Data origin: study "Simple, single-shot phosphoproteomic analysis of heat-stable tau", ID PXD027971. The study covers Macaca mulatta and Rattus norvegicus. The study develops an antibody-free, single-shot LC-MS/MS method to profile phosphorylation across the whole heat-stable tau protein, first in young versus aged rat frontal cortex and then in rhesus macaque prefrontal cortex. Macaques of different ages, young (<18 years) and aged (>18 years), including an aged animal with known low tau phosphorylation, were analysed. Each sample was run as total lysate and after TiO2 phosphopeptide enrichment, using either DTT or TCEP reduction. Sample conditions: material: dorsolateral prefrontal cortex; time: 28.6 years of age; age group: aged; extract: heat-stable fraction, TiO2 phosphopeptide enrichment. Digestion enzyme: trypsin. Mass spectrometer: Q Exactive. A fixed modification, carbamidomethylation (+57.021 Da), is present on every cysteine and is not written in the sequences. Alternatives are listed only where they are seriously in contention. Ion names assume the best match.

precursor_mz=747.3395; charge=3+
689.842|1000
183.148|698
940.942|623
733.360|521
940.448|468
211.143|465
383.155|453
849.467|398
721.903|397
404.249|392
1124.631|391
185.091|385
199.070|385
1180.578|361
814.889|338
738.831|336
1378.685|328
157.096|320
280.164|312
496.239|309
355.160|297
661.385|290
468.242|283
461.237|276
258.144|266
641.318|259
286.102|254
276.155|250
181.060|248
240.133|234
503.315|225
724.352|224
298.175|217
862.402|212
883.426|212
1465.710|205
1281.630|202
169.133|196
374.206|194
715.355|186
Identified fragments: 276.16 -> y2+; 404.25 -> y3+; 503.32 -> y4+; 661.39 -> y6+; 849.47 -> y8+; 738.83 -> y13++; 258.14 -> y2-H2O+; 1180.58 -> y11-H3PO4+; 1281.63 -> y12-H3PO4+; 641.32 -> y12-H3PO4++; 1378.69 -> y13-H3PO4+; 689.84 -> y13-H3PO4++; 1465.71 -> y14-H3PO4+; 733.36 -> y14-H3PO4++; 814.89 -> y15-H3PO4++; 199.07 -> b2-H2O+; 286.10 -> b3-H2O+; 383.16 -> b4-H2O+; 496.24 -> b5-H2O+; 157.10 -> internal SP-CO; 183.15 -> internal PL-CO; 185.09 -> internal SP; 211.14 -> internal PL; 280.16 -> internal SPL-H2O; 298.18 -> internal SPL; 374.21 -> internal PLY; 461.24 -> internal SPLY
Hits:
#1 ESSPLYSPTFS(+79.97)DSTSAVKEK (confidence 0.90)
#2 ESSPLYSPT(+79.97)FSDSTSAVKEK (confidence 0.05)
Localization is not certain.
Theoretical neutral mass: 2238.9933 Da; Precursor error: +1.5 ppm; Cleavages seen: 6 of 19; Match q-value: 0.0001; Precursor neutral mass: 2238.997 Da